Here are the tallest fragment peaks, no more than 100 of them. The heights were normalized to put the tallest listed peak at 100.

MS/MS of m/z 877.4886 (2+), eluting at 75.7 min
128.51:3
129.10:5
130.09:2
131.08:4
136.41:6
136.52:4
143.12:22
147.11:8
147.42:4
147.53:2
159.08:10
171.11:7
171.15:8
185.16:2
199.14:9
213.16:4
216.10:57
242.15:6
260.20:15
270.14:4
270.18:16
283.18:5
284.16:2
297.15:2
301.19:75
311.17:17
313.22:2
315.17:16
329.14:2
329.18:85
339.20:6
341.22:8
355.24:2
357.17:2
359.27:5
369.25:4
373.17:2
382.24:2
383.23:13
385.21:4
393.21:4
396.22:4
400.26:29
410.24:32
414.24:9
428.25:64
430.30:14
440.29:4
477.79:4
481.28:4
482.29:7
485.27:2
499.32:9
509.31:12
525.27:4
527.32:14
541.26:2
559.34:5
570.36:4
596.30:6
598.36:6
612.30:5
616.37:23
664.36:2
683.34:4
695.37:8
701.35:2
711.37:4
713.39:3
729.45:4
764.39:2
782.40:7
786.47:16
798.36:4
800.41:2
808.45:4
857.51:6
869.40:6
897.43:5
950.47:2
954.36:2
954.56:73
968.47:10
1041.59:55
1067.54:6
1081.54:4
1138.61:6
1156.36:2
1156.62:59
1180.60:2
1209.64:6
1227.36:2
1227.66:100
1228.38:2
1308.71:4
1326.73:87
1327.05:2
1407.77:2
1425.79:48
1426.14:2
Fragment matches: 147.11: y1; 260.20: y2; 359.27: y3; 430.30: y4; 559.34: y5; 616.37: y6; 729.45: y7; 786.47: y8; 857.51: y9; 954.56: y10; 477.79: y10^2; 1041.59: y11; 1156.62: y12; 1227.66: y13; 1326.73: y14; 1425.79: y15; 159.08: b2; 216.10: b3; 329.18: b4; 428.25: b5; 527.32: b6; 598.36: b7; 713.39: b8; 800.41: b9; 1138.61: b13; 129.10: y1-18; 130.09: y1-17; 1209.64: y13-18; 1308.71: y14-18; 1407.77: y15-18; 311.17: b4-18; 410.24: b5-18; 509.31: b6-18; 695.37: b8-18; 782.40: b9-18; 131.08: a2; 301.19: a4; 400.26: a5; 499.32: a6; 570.36: a7; 143.12: GI-28 internal; 171.11: GI internal; 171.15: VV-28 internal; 185.16: IV-28 internal; 199.14: VV internal; 213.16: IV internal; 242.15: AGI internal; 270.18: GIV internal; 339.20: PAGL internal; 341.22: AGIV internal; 357.17: GLGE internal; 369.25: GIVV internal; 373.17: VADS internal; 385.21: VVAD internal; 396.22: PAGLG internal; 525.27: PAGLGE internal
Call: SAGIVVADSPAGLGEAVLK
Reliability: 99%
Next best: none
Molecular formula: C77H132N20O26
Monoisotopic mass: 1752.9622 Da
Precursor error: +0.3 ppm
Bond coverage: 17 of 18
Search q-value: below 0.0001
From protein: Succinate--CoA ligase [ADP-forming] subunit alpha (sucD, A1AZH6)
Position in protein: 272-290
Protein's organism: Paracoccus denitrificans
Precursor neutral mass: 1752.963 Da

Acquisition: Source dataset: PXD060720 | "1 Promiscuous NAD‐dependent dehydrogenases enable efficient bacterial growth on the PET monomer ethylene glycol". The sample analysed here came from Paracoccus denitrificans SD1. Recorded for this sample: material: cells. For digestion, trypsin was used. Acquired on Orbitrap Exploris 480 with HCD.